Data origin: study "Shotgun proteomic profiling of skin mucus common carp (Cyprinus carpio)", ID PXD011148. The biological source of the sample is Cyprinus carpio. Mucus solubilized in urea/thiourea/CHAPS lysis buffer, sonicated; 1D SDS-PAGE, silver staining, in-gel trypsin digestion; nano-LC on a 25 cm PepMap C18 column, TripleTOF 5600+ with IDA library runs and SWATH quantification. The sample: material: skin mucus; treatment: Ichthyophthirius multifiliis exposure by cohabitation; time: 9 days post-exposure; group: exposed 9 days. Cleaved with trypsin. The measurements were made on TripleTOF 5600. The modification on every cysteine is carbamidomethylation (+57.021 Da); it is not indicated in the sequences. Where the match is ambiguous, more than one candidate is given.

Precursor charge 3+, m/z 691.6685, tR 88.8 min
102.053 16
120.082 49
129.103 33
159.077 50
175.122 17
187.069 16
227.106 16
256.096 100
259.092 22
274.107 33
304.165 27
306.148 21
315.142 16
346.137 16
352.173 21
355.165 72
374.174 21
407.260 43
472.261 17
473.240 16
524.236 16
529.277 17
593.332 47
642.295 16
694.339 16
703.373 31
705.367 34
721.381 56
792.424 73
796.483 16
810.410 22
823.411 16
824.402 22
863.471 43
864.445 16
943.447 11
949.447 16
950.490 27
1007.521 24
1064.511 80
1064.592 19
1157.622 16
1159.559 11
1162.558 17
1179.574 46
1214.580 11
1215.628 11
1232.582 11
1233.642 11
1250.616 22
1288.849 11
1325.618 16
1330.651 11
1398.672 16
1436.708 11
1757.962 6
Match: DASVVGFFADGGSAAQGEFLK [firm, 99%]
Modifications: none
Calculated monoisotopic mass: 2071.9851 Da
Cleavages seen: 11 of 20
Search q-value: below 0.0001
Observed mass: 2071.984 Da
Assigned peaks:
mz,ion
120.08,Imm-F
129.10,y(1)-H2O
159.08,a(2)
187.07,b(2)
256.10,b(3)-H2O
274.11,b(3)
304.17,internal VGF
355.17,b(4)-H2O
407.26,y(3)
593.33,y(5)
703.37,y(6)-H2O
721.38,y(6)
792.42,y(7)
823.41,b(8)
863.47,y(8)
950.49,y(9)
1007.52,y(10)
1162.56,y(12)-NH3
1179.57,y(12)
1232.58,y(13)-H2O
1250.62,y(13)